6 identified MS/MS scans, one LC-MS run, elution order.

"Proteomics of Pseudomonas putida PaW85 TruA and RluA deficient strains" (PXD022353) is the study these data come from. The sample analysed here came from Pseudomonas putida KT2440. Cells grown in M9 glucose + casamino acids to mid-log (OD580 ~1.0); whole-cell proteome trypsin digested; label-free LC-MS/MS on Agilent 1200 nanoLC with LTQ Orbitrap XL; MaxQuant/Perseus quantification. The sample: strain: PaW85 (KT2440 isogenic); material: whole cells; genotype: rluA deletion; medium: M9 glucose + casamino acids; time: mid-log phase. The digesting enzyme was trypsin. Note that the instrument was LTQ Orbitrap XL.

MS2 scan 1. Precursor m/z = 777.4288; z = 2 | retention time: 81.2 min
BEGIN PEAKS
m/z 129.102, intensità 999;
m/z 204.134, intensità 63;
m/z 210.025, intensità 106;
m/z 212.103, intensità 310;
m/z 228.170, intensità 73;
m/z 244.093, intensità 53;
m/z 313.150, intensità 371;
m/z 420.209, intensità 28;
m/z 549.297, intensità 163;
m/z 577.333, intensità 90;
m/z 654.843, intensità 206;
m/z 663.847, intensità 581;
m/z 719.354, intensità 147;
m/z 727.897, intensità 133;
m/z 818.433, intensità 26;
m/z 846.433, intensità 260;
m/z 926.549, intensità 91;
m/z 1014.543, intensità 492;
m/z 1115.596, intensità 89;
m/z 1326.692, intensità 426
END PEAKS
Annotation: 129.102 (y1-H2O); 204.134 (y2); 212.103 (int PN); 228.170 (b2); 313.150 (int PNT); 420.209 (y4); 549.297 (y11-H2O 2+); 654.843 (y13-H2O 2+); 663.847 (y13 2+); 719.354 (y7); 727.897 (y14 2+); 818.433 (y8); 1014.543 (y10); 1115.596 (y11); 1326.692 (y13)
Sequence: VKPNTPVVAIDTDGK (0.99)
Modified residues: none; Explained intensity: 87%; Cleavages seen: 8 of 14; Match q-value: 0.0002

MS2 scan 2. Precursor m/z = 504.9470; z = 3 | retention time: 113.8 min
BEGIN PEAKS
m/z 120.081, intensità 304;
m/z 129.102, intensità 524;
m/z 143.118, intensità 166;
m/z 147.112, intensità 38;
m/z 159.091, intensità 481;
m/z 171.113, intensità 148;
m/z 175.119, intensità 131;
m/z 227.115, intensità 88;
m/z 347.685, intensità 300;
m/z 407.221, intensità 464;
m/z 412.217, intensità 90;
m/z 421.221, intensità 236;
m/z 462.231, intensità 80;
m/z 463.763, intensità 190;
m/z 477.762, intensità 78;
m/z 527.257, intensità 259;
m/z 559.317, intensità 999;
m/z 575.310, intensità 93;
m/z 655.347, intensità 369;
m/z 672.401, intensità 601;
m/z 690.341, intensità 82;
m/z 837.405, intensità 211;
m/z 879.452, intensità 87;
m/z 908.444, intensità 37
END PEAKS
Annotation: 143.118 (int LG-CO); 159.091 (imm W); 171.113 (int LG); 175.119 (y1); 227.115 (b2-NH3); 412.217 (b7-H2O 2+); 421.221 (b7 2+); 477.762 (b8 2+); 527.257 (b5); 559.317 (y5); 655.347 (b6); 672.401 (y6)
Sequence: SRPADKWLGEVVR (0.90)
Modified residues: none; Explained intensity: 60%; Cleavages seen: 5 of 12; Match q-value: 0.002

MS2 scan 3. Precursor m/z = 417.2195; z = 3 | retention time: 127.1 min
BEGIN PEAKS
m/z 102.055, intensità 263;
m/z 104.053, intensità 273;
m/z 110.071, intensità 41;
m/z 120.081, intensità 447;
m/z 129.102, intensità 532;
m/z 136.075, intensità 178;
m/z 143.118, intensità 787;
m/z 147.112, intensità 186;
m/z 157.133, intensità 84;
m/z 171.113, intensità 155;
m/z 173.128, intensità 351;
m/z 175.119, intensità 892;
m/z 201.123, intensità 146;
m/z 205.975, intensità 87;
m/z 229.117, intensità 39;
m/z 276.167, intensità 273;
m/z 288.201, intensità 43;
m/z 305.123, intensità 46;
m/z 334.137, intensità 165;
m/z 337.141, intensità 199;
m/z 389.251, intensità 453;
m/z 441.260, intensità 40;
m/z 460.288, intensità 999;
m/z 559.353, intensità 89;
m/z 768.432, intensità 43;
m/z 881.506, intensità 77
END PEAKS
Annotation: 102.055 (imm E); 120.081 (imm F); 143.118 (int VA-CO); 171.113 (int VA); 175.119 (y1); 201.123 (int EV-CO); 229.117 (int EV); 276.167 (y2); 334.137 (b3); 389.251 (y3); 460.288 (y4); 559.353 (y5)
Sequence: FGEVEEVALTR (0.99)
Modified residues: none; Explained intensity: 68%; Cleavages seen: 6 of 10; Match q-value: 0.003

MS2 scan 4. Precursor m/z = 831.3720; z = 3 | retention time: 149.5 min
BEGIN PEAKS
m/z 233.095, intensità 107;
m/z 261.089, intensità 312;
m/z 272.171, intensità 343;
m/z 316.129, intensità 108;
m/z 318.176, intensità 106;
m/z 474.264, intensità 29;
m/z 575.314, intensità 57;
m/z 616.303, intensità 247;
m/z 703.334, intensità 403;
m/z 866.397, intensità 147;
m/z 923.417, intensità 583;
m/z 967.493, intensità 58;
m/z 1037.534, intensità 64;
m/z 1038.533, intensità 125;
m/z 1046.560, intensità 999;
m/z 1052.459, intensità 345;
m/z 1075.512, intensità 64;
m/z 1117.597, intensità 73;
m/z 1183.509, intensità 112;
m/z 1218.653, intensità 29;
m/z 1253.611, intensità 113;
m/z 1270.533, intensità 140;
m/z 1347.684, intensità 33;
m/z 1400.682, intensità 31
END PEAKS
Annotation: 233.095 (int ME-CO); 261.089 (int ME); 272.171 (y2); 616.303 (y6); 703.334 (y7); 866.397 (y8); 923.417 (y9); 1052.459 (y10); 1075.512 (b10); 1183.509 (y11); 1270.533 (y12)
Sequence: TPQDKDTAFAFSMEGYSGSAEPR (0.90)
Modified residues: none; Explained intensity: 61%; Cleavages seen: 9 of 22; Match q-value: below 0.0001

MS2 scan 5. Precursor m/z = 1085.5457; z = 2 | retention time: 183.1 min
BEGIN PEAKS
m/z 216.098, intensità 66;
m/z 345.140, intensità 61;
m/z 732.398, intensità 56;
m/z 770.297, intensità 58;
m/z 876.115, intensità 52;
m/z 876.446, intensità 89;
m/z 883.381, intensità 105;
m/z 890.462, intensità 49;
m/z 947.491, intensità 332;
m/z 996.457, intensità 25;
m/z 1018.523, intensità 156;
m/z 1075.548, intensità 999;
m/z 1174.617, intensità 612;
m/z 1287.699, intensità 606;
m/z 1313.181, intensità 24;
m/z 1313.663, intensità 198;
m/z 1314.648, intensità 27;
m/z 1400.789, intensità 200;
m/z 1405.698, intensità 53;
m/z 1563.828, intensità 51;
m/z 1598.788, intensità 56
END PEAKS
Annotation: 216.098 (b2); 345.140 (b3); 732.398 (y7); 770.297 (b6); 883.381 (b7); 890.462 (y9); 947.491 (y10); 996.457 (b8); 1018.523 (y11); 1075.548 (y12); 1174.617 (y13); 1287.699 (y14); 1400.789 (y15); 1563.828 (y16)
Sequence: SQEFDYIIVGAGSAGNTLATR (0.99)
Modified residues: none; Explained intensity: 87%; Cleavages seen: 11 of 20; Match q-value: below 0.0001

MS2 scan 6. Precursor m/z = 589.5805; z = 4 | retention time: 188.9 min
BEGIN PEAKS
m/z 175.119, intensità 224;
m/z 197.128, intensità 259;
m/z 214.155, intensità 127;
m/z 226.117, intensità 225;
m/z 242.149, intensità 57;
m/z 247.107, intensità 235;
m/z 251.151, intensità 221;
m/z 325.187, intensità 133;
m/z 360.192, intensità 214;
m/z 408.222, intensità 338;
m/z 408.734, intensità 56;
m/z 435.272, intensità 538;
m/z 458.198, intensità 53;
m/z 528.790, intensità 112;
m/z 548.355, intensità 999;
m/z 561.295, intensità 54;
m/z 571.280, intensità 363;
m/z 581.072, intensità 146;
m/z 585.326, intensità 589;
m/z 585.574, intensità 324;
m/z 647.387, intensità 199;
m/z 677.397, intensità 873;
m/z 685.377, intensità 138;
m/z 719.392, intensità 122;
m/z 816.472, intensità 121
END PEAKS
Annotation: 175.119 (y1); 214.155 (a2); 242.149 (b2); 251.151 (int LH); 435.272 (y3); 528.790 (b9-NH3 2+); 548.355 (y4); 677.397 (y5); 685.377 (y11 2+); 719.392 (b6-NH3)
Sequence: QLLHLMIHSLYSNKEIFLR (0.90)
Modified residues: none; Explained intensity: 51%; Cleavages seen: 6 of 18; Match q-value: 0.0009